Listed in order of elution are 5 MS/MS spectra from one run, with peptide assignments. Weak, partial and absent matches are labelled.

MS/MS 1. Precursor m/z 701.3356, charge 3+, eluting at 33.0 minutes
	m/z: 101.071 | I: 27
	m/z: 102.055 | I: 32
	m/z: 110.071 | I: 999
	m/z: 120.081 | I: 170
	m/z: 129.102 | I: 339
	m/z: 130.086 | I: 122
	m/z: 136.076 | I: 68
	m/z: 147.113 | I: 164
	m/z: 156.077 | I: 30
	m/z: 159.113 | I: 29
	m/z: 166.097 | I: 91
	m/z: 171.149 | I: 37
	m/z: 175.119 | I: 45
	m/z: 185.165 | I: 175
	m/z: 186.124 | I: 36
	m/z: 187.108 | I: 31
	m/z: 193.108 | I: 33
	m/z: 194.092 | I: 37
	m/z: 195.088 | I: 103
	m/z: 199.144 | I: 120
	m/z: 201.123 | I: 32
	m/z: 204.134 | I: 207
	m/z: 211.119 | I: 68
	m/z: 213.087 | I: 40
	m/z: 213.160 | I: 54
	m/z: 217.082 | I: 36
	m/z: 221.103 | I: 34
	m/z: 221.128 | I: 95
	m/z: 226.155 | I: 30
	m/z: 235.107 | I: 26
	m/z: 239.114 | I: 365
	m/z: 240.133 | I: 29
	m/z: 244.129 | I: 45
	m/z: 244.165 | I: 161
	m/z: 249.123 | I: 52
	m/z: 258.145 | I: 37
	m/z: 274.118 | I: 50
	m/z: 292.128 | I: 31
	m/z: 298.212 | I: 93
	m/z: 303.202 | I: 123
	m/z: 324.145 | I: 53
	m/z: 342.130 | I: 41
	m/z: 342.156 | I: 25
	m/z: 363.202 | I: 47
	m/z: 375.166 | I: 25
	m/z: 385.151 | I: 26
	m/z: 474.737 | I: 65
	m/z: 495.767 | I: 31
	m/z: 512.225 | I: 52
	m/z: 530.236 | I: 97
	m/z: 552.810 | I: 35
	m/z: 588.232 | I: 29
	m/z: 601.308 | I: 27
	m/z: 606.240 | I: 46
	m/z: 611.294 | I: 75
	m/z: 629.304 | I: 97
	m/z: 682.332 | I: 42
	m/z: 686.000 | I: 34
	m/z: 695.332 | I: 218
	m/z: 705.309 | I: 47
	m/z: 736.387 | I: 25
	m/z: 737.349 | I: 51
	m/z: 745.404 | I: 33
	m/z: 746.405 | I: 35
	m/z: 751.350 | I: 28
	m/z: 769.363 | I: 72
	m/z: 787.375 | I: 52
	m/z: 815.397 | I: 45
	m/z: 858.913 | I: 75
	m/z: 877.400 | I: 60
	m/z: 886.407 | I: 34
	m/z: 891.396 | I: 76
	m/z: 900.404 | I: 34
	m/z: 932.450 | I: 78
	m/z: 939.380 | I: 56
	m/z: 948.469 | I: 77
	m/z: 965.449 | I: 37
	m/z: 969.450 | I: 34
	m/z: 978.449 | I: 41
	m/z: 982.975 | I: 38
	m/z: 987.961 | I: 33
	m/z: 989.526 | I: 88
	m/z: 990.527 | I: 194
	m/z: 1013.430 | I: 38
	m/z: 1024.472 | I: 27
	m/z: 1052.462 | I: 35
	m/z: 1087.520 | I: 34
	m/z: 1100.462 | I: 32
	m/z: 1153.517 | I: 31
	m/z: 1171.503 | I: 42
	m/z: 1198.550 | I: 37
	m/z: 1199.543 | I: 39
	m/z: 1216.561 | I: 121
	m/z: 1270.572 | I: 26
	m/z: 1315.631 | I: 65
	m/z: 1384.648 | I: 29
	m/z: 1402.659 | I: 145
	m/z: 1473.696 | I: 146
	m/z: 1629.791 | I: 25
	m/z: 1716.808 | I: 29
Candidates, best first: {"HTFSGVASVES[-18.0106]SSGEAFHVGK": 0.25, "HTFSGVASVESS[-18.0106]SGEAFHVGK": 0.25, "HTFSGVASVESSSGE[-18.0106]AFHVGK": 0.15, "HTFSGVASVESSS[-18.0106]GEAFHVGK": 0.15}
These differ only in where the modification sits.
Annotation for the first candidate: 102.055: imm. E | 110.071: imm. H | 120.081: imm. F | 129.102: y1-H2O | 130.086: y1-NH3 | 147.113: y1 | 186.124: y2-H2O | 187.108: y2-NH3 | 204.134: y2 | 211.119: a2 | 221.103: b2-H2O | 221.128: internal TF-CO | 235.107: internal FS | 239.114: b2 | 240.133: internal VAS-H2O | 244.129: internal SGV | 249.123: internal TF | 258.145: internal VAS | 274.118: internal FSG-H2O | 292.128: internal FSG | 303.202: y3 | 512.225: b5-H2O | 530.236: b5 | 601.308: a6 | 611.294: b6-H2O | 629.304: b6 | 682.332: b7-H2O | 695.332: prec-H2O(3+) | 737.349: y15(2+) | 769.363: b8-H2O | 787.375: b8 | 815.397: y17(2+) | 858.913: y18(2+) | 891.396: b18-H2O(2+) | 900.404: b18(2+) | 932.450: y19(2+) | 969.450: b20-H2O(2+) | 978.449: b20(2+) | 982.975: y20(2+) | 1087.520: y11 | 1198.550: y12-H2O | 1199.543: y12-NH3 | 1216.561: y12 | 1315.631: y13 | 1384.648: y14-H2O | 1402.659: y14 | 1473.696: y15 | 1629.791: y17 | 1716.808: y18

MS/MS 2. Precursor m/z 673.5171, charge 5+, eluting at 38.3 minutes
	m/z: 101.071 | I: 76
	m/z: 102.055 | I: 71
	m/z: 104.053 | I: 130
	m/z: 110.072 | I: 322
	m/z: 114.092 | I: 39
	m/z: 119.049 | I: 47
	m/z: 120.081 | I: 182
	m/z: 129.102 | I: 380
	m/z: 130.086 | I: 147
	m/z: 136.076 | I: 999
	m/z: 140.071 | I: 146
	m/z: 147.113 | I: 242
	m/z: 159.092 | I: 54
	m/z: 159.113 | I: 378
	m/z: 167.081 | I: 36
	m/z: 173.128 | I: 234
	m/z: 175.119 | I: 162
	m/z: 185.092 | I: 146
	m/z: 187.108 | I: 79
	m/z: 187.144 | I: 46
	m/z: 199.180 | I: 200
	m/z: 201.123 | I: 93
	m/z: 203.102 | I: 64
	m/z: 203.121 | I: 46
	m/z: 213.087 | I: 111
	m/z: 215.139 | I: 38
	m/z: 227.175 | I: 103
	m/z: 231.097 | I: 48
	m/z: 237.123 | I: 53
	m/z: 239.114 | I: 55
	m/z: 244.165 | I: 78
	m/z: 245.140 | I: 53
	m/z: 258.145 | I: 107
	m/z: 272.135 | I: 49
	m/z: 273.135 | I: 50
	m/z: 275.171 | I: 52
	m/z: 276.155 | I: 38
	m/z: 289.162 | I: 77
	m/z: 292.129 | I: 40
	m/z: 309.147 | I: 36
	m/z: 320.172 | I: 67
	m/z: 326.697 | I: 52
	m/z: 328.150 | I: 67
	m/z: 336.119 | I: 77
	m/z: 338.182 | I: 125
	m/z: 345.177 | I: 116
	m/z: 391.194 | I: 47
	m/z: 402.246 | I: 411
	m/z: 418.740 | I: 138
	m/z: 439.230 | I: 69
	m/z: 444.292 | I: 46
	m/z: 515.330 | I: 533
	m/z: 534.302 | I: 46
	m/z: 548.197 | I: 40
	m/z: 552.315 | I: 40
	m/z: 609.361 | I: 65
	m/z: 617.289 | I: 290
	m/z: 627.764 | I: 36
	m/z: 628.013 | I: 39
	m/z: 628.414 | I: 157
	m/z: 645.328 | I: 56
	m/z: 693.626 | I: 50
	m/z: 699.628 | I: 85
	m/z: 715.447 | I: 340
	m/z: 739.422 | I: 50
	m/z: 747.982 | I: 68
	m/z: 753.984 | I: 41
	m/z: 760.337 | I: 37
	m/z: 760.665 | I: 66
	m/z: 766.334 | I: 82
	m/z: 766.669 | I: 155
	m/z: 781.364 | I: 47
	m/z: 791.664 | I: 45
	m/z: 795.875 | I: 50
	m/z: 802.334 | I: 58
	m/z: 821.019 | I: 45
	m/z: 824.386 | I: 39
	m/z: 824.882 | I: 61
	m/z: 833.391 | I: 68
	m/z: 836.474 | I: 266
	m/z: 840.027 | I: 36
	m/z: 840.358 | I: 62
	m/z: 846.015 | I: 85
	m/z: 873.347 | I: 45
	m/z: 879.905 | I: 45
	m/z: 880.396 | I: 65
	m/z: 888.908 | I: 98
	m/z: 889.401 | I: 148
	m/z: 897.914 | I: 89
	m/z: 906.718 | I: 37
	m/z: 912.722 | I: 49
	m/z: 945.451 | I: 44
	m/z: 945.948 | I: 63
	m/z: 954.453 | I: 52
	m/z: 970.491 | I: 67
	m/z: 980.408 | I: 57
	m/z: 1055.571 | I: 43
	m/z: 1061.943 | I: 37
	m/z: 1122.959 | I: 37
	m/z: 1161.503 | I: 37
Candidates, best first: {"VGTRC[+57.0215]C[+57.0215]TKPESERM[+15.9949]PC[+119.0041]TEDYLSLILNR": 0.30}
Annotation: 102.055: imm. E | 104.053: imm. M | 129.102: a2 | 136.076: imm. Y | 175.119: y1 | 258.145: b3 | 272.135: y2-NH3 | 289.162: y2 | 402.246: y3 | 515.330: y4 | 628.414: y5 | 715.447: y6 | 781.364: b13(2+)

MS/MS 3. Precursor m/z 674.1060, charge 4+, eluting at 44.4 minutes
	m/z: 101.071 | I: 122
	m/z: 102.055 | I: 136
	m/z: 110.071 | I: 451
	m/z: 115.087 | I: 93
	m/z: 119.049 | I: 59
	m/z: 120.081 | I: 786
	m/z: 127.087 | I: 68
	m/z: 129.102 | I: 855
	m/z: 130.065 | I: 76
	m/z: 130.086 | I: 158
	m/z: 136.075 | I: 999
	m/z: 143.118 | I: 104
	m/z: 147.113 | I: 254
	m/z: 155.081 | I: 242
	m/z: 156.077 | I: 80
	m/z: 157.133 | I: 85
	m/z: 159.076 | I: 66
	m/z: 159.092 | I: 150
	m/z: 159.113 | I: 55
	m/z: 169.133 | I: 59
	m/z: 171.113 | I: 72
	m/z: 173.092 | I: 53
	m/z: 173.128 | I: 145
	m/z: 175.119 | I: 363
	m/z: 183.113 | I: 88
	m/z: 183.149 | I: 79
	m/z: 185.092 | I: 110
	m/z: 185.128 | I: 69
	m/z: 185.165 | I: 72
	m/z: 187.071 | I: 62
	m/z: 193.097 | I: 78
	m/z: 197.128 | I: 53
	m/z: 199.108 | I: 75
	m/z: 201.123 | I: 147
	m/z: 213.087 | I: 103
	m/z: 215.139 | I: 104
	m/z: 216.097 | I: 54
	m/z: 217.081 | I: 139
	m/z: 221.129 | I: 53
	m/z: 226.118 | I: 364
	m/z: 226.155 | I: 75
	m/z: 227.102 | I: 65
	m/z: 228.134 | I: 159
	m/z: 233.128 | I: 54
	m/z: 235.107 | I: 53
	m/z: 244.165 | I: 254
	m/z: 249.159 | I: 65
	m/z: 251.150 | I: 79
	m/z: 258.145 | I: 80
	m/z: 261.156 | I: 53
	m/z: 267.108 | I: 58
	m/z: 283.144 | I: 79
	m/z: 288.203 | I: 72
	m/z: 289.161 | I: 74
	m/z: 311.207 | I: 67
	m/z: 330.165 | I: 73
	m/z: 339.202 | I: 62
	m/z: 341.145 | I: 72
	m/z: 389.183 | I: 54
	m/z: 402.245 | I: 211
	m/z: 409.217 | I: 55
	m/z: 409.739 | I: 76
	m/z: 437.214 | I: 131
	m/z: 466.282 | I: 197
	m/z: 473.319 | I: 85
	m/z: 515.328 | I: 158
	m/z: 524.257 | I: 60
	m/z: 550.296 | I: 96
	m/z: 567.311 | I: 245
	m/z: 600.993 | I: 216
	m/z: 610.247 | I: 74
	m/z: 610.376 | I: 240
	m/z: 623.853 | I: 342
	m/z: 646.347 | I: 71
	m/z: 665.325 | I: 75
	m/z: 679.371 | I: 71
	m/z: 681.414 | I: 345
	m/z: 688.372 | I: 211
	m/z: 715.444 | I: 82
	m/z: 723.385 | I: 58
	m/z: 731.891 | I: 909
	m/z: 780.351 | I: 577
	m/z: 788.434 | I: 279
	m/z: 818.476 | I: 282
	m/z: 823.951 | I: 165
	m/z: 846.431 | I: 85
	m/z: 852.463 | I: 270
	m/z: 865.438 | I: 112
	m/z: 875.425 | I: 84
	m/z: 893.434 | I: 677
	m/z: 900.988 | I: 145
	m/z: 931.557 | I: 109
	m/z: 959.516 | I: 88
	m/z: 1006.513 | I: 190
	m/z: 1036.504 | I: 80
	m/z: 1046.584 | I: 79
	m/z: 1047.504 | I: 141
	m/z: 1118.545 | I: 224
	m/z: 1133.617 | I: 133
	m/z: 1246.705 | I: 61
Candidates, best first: {"AVEHLDDLPGALSELSDLHAHK[+57.0215]LR": 0.85, "AVEHLDDLPGALSELSDLHAH[+57.0215]KLR": 0.05}
These differ only in where the modification sits.
Annotation for the first candidate: 102.055: imm. E | 110.071: imm. H | 127.087: internal PG-CO | 143.118: a2 | 155.081: internal PG | 157.133: internal AL-CO | 171.113: b2 | 173.128: internal LS-CO | 175.119: y1 | 183.113: internal LS-H2O | 185.128: internal AL | 201.123: internal LS | 217.081: internal SE | 226.118: internal PGA | 251.150: internal HL | 267.108: internal EH | 288.203: y2 | 330.165: internal LSE | 339.202: internal LPGA | 409.217: a4 | 409.739: y6(2+) | 437.214: b4 | 466.282: y7(2+) | 473.319: y3 | 524.257: b10(2+) | 550.296: b5 | 567.311: y9(2+) | 600.993: y16(3+) | 610.376: y4 | 623.853: y10(2+) | 665.325: b6 | 679.371: y11-H2O(2+) | 681.414: y5 | 688.372: y11(2+) | 731.891: y12(2+) | 780.351: b7 | 788.434: y13(2+) | 818.476: y6 | 823.951: y14(2+) | 852.463: y15(2+) | 865.438: a8 | 875.425: b8-H2O | 893.434: b8 | 900.988: y16(2+) | 931.557: y7 | 1046.584: y8 | 1047.504: b10 | 1118.545: b11 | 1133.617: y9 | 1246.705: y10

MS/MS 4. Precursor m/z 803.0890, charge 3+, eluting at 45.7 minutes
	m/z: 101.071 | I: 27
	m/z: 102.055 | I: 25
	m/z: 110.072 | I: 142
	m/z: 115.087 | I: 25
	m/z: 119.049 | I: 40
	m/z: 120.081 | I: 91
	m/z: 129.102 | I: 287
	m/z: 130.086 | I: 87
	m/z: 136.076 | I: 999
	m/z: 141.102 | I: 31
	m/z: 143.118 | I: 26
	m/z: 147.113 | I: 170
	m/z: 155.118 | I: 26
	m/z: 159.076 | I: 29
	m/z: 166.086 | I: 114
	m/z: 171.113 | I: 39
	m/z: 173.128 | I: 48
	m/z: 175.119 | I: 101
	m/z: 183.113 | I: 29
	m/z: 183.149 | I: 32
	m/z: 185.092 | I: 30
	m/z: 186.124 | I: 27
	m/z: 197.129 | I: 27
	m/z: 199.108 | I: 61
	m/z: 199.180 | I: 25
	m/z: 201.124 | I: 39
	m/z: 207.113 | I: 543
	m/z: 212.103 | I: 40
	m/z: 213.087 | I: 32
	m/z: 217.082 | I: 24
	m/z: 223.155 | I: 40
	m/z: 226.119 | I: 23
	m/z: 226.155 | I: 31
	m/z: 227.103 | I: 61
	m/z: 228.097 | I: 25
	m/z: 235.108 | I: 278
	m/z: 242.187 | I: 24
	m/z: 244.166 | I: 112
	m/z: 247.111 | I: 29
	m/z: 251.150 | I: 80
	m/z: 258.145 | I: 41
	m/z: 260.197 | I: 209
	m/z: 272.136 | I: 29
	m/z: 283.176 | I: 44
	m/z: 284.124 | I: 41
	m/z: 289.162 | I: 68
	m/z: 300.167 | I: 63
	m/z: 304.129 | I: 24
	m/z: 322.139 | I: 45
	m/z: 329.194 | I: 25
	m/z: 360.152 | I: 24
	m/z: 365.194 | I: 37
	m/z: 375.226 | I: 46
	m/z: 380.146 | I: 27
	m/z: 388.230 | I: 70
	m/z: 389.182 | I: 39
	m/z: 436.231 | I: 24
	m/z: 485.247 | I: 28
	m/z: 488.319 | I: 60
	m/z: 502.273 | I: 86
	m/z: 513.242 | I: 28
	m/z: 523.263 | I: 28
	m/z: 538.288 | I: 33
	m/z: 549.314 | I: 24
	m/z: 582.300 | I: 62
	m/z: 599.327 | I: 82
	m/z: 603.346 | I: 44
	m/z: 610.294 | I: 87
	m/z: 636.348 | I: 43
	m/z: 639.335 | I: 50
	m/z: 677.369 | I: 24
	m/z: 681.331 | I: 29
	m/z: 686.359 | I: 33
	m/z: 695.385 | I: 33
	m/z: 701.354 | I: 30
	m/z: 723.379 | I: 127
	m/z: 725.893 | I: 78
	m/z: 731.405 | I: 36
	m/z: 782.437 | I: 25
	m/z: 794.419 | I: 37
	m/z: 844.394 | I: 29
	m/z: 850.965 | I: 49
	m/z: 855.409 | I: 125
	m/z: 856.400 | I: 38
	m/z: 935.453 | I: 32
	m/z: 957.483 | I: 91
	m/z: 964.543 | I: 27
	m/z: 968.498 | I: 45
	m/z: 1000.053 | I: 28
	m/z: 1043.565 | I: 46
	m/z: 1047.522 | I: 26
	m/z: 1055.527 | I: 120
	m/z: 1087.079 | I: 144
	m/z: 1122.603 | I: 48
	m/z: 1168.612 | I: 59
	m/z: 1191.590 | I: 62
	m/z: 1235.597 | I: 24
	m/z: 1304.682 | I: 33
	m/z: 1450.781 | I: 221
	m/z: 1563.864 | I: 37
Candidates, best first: {"YASSANLHLPK[+57.0215]LSISETYDLK": 0.90}
Annotation: 102.055: imm. E | 110.072: imm. H | 129.102: y1-H2O | 130.086: y1-NH3 | 136.076: imm. Y | 147.113: y1 | 159.076: internal AS | 173.128: internal LS-CO | 183.113: internal LS-H2O | 201.124: internal LS | 207.113: a2 | 217.082: internal SE | 223.155: internal LH-CO | 235.108: b2 | 242.187: y2-H2O | 251.150: internal LH | 260.197: y2 | 283.176: internal PK[+57.0215] | 304.129: b3-H2O | 322.139: b3 | 360.152: internal SSAN | 365.194: internal NLH | 375.226: y3 | 380.146: internal TYD | 436.231: internal ANLH | 538.288: y4 | 639.335: y5 | 677.369: y11(2+) | 725.893: y12(2+) | 782.437: y13(2+) | 844.394: b8 | 850.965: y14(2+) | 855.409: y7 | 957.483: b9 | 968.498: y8 | 1000.053: y17(2+) | 1043.565: y18(2+) | 1055.527: y9 | 1087.079: y19(2+) | 1122.603: y20(2+) | 1168.612: y10 | 1450.781: y12 | 1563.864: y13

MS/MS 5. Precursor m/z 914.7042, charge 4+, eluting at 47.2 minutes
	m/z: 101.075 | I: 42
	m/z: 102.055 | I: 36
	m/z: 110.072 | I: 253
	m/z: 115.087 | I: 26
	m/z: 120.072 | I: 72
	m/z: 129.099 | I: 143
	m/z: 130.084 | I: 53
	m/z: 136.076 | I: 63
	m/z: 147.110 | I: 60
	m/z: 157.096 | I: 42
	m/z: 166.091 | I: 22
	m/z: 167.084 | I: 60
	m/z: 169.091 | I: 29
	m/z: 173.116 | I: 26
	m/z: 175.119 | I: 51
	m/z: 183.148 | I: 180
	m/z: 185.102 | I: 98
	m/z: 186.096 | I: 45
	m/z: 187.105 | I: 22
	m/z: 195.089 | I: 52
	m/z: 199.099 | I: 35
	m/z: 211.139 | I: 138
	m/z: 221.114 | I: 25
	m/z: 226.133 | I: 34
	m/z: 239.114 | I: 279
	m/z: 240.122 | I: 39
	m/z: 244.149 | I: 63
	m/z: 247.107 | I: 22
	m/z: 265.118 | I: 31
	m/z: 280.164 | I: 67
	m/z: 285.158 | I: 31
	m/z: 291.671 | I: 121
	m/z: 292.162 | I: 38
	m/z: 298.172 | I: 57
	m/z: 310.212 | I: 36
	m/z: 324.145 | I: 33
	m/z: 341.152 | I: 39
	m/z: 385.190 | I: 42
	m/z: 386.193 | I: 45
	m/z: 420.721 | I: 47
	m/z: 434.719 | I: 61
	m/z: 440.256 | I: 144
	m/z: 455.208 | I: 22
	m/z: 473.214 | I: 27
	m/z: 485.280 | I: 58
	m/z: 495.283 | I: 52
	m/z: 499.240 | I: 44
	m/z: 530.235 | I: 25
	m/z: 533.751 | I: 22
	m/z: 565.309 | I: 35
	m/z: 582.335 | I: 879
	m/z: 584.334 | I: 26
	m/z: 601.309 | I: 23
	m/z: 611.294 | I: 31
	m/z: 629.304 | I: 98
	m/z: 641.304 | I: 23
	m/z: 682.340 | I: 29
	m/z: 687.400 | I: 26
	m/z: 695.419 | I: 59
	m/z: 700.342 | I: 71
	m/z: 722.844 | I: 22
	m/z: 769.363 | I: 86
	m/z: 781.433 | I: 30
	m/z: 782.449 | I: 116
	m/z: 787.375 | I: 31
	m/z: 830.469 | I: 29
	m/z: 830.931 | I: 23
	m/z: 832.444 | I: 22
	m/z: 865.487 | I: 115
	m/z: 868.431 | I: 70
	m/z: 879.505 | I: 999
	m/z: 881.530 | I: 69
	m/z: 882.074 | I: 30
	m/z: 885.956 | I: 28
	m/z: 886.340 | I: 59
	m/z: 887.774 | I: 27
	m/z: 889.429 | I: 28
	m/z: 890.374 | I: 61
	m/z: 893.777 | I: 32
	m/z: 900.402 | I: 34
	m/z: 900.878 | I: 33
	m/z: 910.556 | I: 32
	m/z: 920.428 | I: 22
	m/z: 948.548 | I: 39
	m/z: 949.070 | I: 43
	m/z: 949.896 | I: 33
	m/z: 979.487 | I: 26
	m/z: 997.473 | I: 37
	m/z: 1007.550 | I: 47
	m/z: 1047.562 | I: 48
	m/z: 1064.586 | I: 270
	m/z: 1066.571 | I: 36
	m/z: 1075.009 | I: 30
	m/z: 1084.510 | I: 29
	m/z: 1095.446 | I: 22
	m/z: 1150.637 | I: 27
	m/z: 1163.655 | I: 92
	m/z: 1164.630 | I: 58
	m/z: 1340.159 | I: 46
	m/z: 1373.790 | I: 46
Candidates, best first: {"HTFSGVAS[+79.9663]VESSSGEAFHVGKTPIVGQPSIPGGPVR": 0.95}
Annotation: 102.055: imm. E | 110.072: imm. H | 157.096: internal GV | 175.119: y1 | 239.114: b2 | 285.158: internal VGQ | 291.671: y6(2+) | 310.212: internal PIV | 434.719: b9-H3PO4(2+) | 440.256: y9(2+) | 455.208: b4-H2O | 473.214: b4 | 485.280: y5 | 495.283: y10-H2O(2+) | 499.240: b10-H3PO4(2+) | 530.235: b5 | 565.309: y6-NH3 | 582.335: y6 | 601.309: a6 | 611.294: b6-H2O | 629.304: b6 | 687.400: y14(2+) | 695.419: y7 | 700.342: b7 | 769.363: b8-H3PO4 | 782.449: y8 | 868.431: b9-H3PO4 | 879.505: y9 | 900.402: b18-H3PO4(2+) | 948.548: y19(2+) | 997.473: b10-H3PO4 | 1047.562: y11-NH3 | 1064.586: y11 | 1084.510: b11-H3PO4 | 1095.446: b10 | 1150.637: y23(2+) | 1163.655: y12 | 1340.159: b27-H3PO4(2+) | 1373.790: y14

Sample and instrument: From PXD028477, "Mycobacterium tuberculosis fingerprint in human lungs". The study's record names Homo sapiens and Mycobacterium tuberculosis H37Rv. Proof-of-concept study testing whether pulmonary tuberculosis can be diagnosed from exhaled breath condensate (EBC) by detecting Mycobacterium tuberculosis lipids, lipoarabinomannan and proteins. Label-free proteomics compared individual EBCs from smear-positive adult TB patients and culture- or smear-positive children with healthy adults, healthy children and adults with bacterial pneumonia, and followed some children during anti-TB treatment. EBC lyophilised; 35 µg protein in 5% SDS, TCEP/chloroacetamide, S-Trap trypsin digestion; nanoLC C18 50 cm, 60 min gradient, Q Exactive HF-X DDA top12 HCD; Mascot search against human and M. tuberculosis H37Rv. Experimental condition: material: exhaled breath condensate; extract: total protein, trypsin digest. Proteins were proteolysed with trypsin. MS/MS acquired on Q Exactive HF-X.